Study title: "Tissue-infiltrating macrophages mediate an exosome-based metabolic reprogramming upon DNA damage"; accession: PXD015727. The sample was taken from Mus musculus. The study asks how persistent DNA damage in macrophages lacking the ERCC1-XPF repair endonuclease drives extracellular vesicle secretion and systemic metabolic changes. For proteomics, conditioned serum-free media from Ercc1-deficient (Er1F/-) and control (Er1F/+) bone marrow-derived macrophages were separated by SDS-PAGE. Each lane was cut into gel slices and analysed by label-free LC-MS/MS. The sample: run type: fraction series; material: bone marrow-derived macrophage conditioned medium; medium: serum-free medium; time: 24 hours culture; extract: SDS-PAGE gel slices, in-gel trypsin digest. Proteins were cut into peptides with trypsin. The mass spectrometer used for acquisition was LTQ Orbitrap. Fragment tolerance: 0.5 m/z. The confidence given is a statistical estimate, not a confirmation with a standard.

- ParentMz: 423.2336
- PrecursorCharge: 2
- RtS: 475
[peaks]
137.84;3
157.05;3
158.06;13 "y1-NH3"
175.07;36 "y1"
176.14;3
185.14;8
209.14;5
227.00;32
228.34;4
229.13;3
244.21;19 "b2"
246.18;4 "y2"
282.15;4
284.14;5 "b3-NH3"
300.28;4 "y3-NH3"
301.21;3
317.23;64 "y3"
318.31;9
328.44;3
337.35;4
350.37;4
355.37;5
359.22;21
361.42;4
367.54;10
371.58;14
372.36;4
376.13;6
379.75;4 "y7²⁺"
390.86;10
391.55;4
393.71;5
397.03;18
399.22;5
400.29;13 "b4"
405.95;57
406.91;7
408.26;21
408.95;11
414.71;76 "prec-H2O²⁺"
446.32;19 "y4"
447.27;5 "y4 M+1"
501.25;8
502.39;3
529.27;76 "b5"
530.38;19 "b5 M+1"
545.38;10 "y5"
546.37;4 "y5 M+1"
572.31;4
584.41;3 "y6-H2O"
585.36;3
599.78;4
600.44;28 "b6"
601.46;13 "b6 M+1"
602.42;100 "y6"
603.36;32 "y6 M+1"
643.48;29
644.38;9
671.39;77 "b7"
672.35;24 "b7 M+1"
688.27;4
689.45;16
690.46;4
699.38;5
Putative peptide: SRGVEAAR [high]
Modified residues: none
Molecular formula: C33H60N14O12
Monoisotopic mass: 844.4515 Da
Mass error: +1.3 ppm
Share of listed intensity explained: 63%
Cleavages seen: 7 of 7
Measured neutral mass: 844.453 Da